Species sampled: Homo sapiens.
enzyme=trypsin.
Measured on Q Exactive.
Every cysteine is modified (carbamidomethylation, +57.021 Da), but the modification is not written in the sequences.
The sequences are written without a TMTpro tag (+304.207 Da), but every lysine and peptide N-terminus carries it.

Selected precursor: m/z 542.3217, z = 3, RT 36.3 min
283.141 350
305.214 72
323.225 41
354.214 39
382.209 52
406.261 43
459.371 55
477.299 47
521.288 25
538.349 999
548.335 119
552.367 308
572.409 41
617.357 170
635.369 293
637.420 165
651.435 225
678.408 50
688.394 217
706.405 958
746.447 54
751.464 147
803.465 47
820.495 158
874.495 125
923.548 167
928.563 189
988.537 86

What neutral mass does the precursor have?
It comes to 1623.943 Da, via (m/z − 1.00728) × 3.

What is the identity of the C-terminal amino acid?
Residue: lysine (K).

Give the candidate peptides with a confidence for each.
TAASAPANVSK
Est. probability: 99%

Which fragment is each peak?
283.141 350 int. PAN
305.214 72 cleaved tag
323.225 41 unassigned
354.214 39 unassigned
382.209 52 int. PANV
406.261 43 b1
459.371 55 unassigned
477.299 47 b2
521.288 25 unassigned
538.349 999 y2
548.335 119 b3
552.367 308 unassigned
572.409 41 unassigned
617.357 170 b4-H2O
635.369 293 b4
637.420 165 y3
651.435 225 unassigned
678.408 50 a5
688.394 217 b5-H2O
706.405 958 b5
746.447 54 unassigned
751.464 147 y4
803.465 47 b6
820.495 158 unassigned
874.495 125 b7
923.548 167 unassigned
928.563 189 unassigned
988.537 86 b8

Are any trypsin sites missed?
No site was missed.

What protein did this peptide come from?
RalBP1-associated Eps domain-containing protein 1 (REPS1, Q96D71), residues 681 to 691.

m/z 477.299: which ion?
The peak at m/z 477.299 is assigned to b2, which represents the first 2 residues (TA), charge 1+.